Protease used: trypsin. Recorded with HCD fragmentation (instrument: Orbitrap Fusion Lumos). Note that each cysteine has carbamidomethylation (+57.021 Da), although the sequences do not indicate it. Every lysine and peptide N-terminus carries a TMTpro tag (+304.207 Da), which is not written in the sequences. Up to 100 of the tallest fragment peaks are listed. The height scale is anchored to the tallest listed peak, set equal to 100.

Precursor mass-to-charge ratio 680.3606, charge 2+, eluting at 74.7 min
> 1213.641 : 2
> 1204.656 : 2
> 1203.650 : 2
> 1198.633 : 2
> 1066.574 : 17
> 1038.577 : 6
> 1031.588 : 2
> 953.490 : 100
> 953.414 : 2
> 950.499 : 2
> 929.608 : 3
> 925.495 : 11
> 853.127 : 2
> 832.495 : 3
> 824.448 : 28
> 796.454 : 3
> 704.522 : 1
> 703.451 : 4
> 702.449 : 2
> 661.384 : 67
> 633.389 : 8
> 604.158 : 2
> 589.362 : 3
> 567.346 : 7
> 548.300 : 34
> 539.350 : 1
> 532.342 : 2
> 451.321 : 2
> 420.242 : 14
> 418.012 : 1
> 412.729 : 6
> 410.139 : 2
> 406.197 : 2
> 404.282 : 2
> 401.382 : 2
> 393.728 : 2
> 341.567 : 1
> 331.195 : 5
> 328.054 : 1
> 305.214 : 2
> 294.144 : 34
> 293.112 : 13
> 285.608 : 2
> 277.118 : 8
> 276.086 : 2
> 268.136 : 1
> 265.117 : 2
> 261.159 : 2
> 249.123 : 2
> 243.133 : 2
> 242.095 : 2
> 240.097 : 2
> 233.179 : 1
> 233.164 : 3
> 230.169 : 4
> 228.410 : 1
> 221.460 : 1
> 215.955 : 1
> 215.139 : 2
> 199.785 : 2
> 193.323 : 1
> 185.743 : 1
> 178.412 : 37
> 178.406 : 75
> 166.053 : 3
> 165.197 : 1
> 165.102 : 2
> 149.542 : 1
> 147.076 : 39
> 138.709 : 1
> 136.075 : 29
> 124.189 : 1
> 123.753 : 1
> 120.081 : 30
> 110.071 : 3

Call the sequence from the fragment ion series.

The precursor's neutral mass is 1358.707 Da, given m/z 680.3606 and charge 2+.

From the N-terminus, the b series, with one proton (1.007) as its origin:
b1 420.242: +419.235 = D with the terminal +304.21
b2 548.300: +128.058 = Q
b3 661.384: +113.084 = L/I
b4 824.448: +163.064 = Y
b5 953.490: +129.042 = E
b6 1066.574: +113.084 = L/I
b7 1213.641: +147.067 = F
MH+ - H2O - last b ion: 128.06 = Q

The matching sequence is DQIYEIFQ, which has a calculated mass of 1358.704 Da. The ladders do not distinguish L from I.

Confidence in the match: almost certain
Identified fragments:
imm. F	120.081
imm. Y	136.075
y1+	147.076
int(EI-CO)	215.139
int(IF-CO)	233.164
int(EI)	243.133
int(IF)	261.159
int(YE-CO)	265.117
y2-NH3+	277.118
int(YE)	293.112
y2+	294.144
cleaved tag	305.214
int(IYE)	406.197
b1+	420.242
b2+	548.300
a3+	633.389
b3+	661.384
a4+	796.454
b4+	824.448
a5+	925.495
b5+	953.490
a6+	1038.577
b6+	1066.574
b7+	1213.641